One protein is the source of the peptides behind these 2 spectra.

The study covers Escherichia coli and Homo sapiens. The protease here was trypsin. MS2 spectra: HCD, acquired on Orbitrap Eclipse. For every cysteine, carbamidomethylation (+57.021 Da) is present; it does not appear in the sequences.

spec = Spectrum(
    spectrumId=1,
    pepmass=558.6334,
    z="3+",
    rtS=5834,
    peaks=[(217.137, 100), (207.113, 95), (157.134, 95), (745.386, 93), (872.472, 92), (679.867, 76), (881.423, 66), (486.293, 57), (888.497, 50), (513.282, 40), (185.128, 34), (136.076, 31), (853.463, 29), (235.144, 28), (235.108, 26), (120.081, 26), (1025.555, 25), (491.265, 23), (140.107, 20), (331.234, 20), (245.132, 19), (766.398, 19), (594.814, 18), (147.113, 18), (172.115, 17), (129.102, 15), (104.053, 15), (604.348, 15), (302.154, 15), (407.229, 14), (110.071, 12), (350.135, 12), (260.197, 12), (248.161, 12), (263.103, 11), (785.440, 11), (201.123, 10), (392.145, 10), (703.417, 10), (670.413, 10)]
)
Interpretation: ALMGLYHGQVLCK[+56.0262]K, fairly confident, 90%
Explained peaks:
mz,ion
217.137,int LM-CO
157.134,a_2+
745.386,y_12++
679.867,y_11++
888.497,y_7+
513.282,y_8++
185.128,b_2+
136.076,imm(Y)
1025.555,y_8+
491.265,y_3+
331.234,y_2+
245.132,int LM
594.814,y_9++
147.113,y_1+
129.102,y_1-H2O+
104.053,imm(M)
604.348,y_4+
302.154,int LMG
110.071,imm(H)
703.417,y_5+

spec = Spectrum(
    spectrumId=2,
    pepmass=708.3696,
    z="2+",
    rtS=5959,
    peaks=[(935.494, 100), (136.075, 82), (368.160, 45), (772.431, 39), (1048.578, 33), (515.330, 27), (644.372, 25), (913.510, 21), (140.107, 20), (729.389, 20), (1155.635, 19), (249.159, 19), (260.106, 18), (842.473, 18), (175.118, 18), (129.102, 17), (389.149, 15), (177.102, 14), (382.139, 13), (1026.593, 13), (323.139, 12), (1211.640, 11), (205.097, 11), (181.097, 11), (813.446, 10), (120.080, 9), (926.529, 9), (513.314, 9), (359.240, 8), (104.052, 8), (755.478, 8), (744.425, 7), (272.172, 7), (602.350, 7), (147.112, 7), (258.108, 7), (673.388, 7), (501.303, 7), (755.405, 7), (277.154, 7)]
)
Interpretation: GFYIYQEGVK[+56.0262]R, fairly confident, 90%
Explained peaks:
mz,ion
935.494,y_7+
136.075,imm(Y)
368.160,b_3+
772.431,y_6+
1048.578,y_8+
515.330,y_4+
644.372,y_5+
249.159,int YI-CO
175.118,y_1+
177.102,a_2+
1211.640,y_9+
205.097,b_2+
120.080,imm(F)
359.240,y_2+
258.108,int QE
755.405,y_6-NH3+
277.154,int YI

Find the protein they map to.
Trifunctional enzyme subunit alpha, mitochondrial (HADHA, P40939, Homo sapiens).

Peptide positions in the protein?
ALMGLYHGQVLCKK (338-351), GFYIYQEGVKR (635-645).

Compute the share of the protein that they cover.
25/763 residues (3%).